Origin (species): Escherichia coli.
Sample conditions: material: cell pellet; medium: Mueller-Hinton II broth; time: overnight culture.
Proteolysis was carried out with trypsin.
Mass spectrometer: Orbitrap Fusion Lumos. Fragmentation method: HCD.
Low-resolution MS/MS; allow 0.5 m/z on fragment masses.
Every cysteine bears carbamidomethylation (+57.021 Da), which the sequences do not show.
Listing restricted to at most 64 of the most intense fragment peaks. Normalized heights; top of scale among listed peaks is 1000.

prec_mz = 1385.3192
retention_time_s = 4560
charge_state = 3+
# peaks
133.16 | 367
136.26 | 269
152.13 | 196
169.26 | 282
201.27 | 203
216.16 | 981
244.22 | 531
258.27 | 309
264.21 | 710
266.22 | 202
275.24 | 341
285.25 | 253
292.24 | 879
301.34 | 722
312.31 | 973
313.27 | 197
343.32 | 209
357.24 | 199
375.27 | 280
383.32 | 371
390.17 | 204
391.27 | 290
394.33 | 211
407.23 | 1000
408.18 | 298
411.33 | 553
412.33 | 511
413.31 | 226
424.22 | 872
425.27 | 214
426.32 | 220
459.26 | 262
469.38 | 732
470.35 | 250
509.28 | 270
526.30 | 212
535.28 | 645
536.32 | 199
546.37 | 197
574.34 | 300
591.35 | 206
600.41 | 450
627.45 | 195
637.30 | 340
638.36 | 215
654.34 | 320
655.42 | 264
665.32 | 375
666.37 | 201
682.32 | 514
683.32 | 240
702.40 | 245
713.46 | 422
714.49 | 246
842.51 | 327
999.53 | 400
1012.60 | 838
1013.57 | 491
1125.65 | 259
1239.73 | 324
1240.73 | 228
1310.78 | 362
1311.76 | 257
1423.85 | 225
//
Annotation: 275.24: y(2) +QK; 412.33: y(3) +H; 469.38: y(4) +G; 600.41: y(5) +M; 713.46: y(6) +L; 357.24: y(6)²⁺; 842.51: y(7) +E; 1012.60: y(9) +GL; 1125.65: y(10) +I; 1239.73: y(11) +N; 1310.78: y(12) +A; 1423.85: y(13) +L; 292.24: b(2) +CM; 407.23: b(3) +D; 535.28: b(4) +Q; 682.32: b(5) +F; 258.27: y(2)-NH3; 394.33: y(3)-H2O; 665.32: b(5)-NH3; 133.16: a(1); 264.21: a(2); 390.17: b(3)-NH3 or b(6)²⁺; 136.26: imm Y; 408.18: b(3) isotope; 470.35: y(4) isotope; 536.32: b(4) isotope; 666.37: b(5)-NH3 isotope; 683.32: b(5) isotope; 714.49: y(6) isotope; 1013.57: y(9) isotope; 1240.73: y(11) isotope; 1311.76: y(12) isotope
Peptide call: CMDQFPVDVYQGGAGTSVNM(ox)NTNEVLANIGLELMGHQK
P(correct): 90%
Chemical formula: C175H277N49O60S4
Calculated mass: 4152.9013 Da
Matched intensity: 54%
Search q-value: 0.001
Source protein: Aspartate ammonia-lyase (aspA, Q8XDS0)
Position in protein: 89-126
Stretches of unproven order: C1-M2, P6-V25, G30-L31, Q37-K38